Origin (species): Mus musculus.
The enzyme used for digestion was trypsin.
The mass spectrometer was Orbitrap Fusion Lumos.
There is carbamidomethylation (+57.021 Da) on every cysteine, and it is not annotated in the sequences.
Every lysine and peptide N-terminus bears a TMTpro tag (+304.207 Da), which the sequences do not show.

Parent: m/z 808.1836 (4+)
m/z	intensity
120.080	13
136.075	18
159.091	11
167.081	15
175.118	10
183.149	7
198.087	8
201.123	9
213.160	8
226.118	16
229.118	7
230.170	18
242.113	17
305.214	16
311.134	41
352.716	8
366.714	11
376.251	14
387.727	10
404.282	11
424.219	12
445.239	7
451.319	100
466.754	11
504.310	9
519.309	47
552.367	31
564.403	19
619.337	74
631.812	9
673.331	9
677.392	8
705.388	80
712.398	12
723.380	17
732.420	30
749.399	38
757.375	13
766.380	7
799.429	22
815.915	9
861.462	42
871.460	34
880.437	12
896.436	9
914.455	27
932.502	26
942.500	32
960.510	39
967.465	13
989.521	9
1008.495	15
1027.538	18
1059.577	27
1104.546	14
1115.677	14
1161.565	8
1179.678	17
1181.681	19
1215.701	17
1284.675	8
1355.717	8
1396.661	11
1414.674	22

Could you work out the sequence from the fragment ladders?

The 4+ precursor ion, m/z 808.1836, has neutral mass 3228.705 Da.

y series, reading in from the C-terminus, initial value water plus a proton (19.018):
y1 451.319: +432.301 = K(+304.21)
y2 552.367: +101.048 = T
y3 712.398: +160.031 = C(+57.02)
y4 799.429: +87.031 = S
y5 914.455: +115.026 = D
y6 1027.538: +113.083 = L/I
y ion 1284.675: +257.137 = maybe R + T; order not shown
y ion 1355.717: +71.042 = A
Gap from the last y ion to MH+: 1874.00 = a stretch of undetermined residues

Reading from the N-terminal end, the b series starts at a proton (1.007):
b1 376.251: +375.244 = A with the terminal +304.21
b2 504.310: +128.059 = Q
b3 619.337: +115.027 = D
b4 732.420: +113.083 = L/I
b5 861.462: +129.042 = E
b6 932.502: +71.040 = A
b7 989.521: +57.019 = G
b8 1104.546: +115.025 = D
b9 1161.565: +57.019 = G

Given the precursor mass, the b ion at 1161.565 and the y ion at 1355.717 break bonds that are 713.44 apart: a stretch of undetermined residues

These singly charged ions give only part of the sequence: AQDLEAGDG[gap 713.44]A[gap 257.137]LDSCTK. Read L as L or I.

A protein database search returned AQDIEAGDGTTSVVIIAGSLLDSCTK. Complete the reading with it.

- TTSVVII: calculated 713.432, observed 713.44
- GSL: calculated 257.138, observed 257.137
Whole peptide: calculated 3228.704 Da, measured 3228.705.

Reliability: 99%
Assignments: y1+ at 451.319, y2+ at 552.367, y3+ at 712.398, y4+ at 799.429, y5+ at 914.455, y6+ at 1027.538, y9+ at 1284.675, y10+ at 1355.717, b1+ at 376.251, b2+ at 504.310, b3+ at 619.337, b4+ at 732.420, b5+ at 861.462, b6+ at 932.502, b7+ at 989.521, b8+ at 1104.546, b9+ at 1161.565, cleaved tag at 305.214